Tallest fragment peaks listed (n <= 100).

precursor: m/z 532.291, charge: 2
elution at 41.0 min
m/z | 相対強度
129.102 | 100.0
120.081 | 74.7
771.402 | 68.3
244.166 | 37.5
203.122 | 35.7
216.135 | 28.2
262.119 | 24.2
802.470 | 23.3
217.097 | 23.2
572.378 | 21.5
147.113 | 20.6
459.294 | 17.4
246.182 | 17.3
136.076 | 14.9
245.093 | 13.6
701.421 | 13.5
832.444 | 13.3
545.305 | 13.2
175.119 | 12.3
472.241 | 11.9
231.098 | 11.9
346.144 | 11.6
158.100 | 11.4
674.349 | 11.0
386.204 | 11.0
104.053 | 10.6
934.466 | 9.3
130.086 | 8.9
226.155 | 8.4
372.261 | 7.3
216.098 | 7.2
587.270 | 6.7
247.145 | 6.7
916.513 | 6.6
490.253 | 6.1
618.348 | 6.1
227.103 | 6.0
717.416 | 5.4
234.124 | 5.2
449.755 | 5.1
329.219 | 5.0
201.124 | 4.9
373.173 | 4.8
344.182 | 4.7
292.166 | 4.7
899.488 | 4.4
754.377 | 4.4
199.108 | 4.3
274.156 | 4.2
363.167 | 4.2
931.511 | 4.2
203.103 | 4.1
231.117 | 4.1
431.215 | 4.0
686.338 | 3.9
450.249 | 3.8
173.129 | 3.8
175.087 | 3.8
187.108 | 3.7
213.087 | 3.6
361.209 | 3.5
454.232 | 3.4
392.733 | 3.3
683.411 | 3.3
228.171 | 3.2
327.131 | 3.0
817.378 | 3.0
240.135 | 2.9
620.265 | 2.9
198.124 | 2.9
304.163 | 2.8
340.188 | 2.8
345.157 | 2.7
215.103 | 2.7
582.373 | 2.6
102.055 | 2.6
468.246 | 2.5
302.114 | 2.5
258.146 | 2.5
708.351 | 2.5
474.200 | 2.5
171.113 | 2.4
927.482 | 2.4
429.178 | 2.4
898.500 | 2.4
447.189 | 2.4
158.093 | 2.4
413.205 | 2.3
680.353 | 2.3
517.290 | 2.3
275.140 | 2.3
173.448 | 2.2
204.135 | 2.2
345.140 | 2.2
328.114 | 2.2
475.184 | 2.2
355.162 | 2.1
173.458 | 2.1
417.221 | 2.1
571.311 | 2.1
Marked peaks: y1 +K 147.113 | y2 +P 244.166 | y3 +K 372.261 | y4 +S 459.294 | y5 +I 572.378 | y6 +E 701.421 | y7 +T 802.470 | y8 +N 916.513 | b2 +FN 262.119 | b3 +T 363.167 | y1-H2O 129.102 | y1-NH3 130.086 | y2-H2O 226.155 | y6-H2O 683.411 | y7-H2O^2 392.733 | y8-H2O 898.500 | y8-NH3 899.488 | y8-H2O^2 449.755 | y8-NH3^2 450.249 | b2-NH3 245.093 | b3-H2O 345.157 | b3-NH3 346.144 | b4-H2O 474.200 | b4-NH3 475.184 | a2 234.124 | int. NTE-H2O 327.131 | int. ISK 329.219 | int. TEI 344.182 | int. NTE 345.140 | int. TEIS 431.215 | imm. E 102.055 | imm. F 120.081
Peptide: FNTEISKPK, probability 99%
Formula: C48H78N12O15
Monoisotopic mass: 1062.5710 Da
Intensity explained: 48%
Bond coverage: 8 of 8
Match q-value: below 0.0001
Neutral mass: 1062.567 Da

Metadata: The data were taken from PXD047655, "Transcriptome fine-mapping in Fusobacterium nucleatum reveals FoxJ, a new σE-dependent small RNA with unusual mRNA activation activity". The sample comes from Fusobacterium nucleatum subsp. nucleatum ATCC 23726. Sample conditions: strain: ATCC 23726; material: cells; genome: NZ_CP028109.1. The digesting enzyme was trypsin. MS instrument: Orbitrap Fusion | fragmentation: HCD.